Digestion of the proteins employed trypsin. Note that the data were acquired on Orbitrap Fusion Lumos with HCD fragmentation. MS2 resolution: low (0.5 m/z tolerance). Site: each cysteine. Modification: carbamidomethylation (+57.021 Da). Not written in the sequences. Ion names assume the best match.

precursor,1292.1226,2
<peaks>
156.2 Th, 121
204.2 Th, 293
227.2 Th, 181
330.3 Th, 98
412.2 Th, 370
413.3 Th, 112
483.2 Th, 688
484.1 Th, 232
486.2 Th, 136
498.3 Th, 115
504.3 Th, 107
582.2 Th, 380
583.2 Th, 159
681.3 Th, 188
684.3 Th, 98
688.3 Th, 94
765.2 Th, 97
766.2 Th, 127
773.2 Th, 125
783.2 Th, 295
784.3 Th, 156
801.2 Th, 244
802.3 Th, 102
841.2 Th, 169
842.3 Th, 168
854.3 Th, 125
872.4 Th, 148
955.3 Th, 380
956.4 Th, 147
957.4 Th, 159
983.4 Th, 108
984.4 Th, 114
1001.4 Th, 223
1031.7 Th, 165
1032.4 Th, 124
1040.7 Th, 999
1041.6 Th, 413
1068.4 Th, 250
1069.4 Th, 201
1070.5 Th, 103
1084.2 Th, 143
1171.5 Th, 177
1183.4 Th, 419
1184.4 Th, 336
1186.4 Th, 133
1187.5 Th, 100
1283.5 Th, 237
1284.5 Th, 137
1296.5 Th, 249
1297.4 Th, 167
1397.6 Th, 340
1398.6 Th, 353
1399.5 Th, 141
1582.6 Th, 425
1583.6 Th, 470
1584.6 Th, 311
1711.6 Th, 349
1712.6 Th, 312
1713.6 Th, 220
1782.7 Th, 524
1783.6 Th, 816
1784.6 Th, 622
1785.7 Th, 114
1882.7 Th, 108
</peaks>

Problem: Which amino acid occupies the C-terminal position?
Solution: Histidine (H).

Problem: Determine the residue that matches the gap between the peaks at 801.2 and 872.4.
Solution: The distance between the peaks is 71.2, which fits the residue mass of alanine (A), 71.0.

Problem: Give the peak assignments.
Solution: y2 = 227.2 | y4 = 412.2 | y5 = 483.2 | y6 = 582.2 | y7 = 681.3 | y8 = 841.2 | y9 = 955.3 | y10 = 1068.4 | y11 = 1183.4 | y12 = 1296.5 | y13 = 1397.6 | y15 = 1582.6 | y16 = 1711.6 | y17 = 1782.7 | y20 2+ = 1040.7 | y21 2+ = 1084.2 | b3 = 330.3 | b5 = 504.3 | b8 = 801.2 | b9 = 872.4 | b10 = 1001.4 | b12 = 1186.4 | b5-H2O = 486.2 | b7-H2O = 684.3 | b8-H2O = 783.2 | b9-H2O = 854.3 | b10-H2O = 983.4 | a8 = 773.2 | y4 isotope = 413.3 | y5 isotope = 484.1 | b8-H2O isotope = 784.3 | b8 isotope = 802.3 | y9 isotope = 956.4 | y10 isotope = 1069.4 | y11 isotope = 1184.4 | b12 isotope = 1187.5 | y12 isotope = 1297.4 | y13 isotope = 1398.6 | y15 isotope = 1583.6 | y16 isotope = 1712.6

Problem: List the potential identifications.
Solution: IESSSPTVAEGQTLDLNCVVAGQAH
Conf.: firm
Other possibilities: nothing close

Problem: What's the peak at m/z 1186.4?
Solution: The peak at m/z 1186.4 is the ion b12, which here means the first 12 residues (IESSSPTVAEGQ), charge 1+.